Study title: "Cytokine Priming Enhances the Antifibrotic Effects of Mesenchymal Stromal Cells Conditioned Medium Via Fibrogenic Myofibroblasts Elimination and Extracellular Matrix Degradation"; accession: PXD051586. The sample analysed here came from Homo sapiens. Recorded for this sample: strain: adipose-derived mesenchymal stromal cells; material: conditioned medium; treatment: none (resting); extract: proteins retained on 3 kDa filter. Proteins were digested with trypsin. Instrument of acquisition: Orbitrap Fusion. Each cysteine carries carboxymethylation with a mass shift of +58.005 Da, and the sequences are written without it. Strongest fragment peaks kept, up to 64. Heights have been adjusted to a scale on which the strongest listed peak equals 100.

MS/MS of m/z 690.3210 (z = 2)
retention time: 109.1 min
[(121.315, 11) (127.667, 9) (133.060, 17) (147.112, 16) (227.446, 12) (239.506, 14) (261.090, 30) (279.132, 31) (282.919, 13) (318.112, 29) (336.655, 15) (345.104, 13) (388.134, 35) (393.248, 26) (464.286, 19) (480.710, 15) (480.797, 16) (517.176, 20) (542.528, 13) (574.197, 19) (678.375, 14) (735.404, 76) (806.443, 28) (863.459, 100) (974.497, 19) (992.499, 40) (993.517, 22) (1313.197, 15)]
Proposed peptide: none found
Neutral mass: 1378.627 Da